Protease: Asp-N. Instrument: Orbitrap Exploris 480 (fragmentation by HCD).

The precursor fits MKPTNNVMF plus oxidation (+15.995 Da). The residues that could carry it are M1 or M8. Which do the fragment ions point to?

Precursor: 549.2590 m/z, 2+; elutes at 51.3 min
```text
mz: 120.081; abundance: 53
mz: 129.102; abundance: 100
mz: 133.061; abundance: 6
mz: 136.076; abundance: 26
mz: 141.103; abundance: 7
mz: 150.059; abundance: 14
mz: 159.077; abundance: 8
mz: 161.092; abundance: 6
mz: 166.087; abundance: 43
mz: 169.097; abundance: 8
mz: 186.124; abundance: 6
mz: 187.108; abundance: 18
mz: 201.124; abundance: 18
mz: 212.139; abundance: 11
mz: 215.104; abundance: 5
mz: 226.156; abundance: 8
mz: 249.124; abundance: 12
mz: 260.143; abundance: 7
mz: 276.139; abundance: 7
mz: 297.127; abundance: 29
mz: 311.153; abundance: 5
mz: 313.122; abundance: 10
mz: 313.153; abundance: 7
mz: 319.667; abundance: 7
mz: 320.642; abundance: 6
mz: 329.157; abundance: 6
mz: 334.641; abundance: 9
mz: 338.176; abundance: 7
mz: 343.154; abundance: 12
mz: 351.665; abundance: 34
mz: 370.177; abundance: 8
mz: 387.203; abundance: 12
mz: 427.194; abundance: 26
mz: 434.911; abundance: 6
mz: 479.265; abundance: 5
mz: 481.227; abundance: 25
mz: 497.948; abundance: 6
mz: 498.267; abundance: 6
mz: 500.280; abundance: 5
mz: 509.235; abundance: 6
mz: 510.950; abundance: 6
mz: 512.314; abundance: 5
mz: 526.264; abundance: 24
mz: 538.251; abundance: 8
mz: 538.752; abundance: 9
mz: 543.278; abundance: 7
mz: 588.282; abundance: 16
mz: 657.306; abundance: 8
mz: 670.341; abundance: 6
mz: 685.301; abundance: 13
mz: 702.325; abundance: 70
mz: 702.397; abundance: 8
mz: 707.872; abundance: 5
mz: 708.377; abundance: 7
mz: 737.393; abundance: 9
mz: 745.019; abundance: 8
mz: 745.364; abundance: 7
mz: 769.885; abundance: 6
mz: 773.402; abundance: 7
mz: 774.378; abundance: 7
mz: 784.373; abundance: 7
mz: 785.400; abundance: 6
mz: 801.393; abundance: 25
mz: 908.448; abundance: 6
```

Localization to M1 is in line with y2+ at 297.127, b6++ at 351.665 and b6+ at 702.325; localization to M8 is not. The modified site is M1, giving M(+15.99)KPTNNVMF.

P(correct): 0.99
Fragment assignments: 166.09 [y1+], 297.13 [y2+], 276.14 [b2+], 588.28 [b5+], 702.33 [b6+], 351.67 [b6++], 801.39 [b7+], 212.14 [b2-CH4SO+], 685.30 [b6-NH3+], 343.15 [b6-NH3++], 737.39 [b7-CH4SO+], 784.37 [b7-NH3+], 773.40 [a7+], 313.15 [internal PTN], 427.19 [internal PTNN], 526.26 [internal PTNNV], 657.31 [internal PTNNVM], 120.08 [F immonium]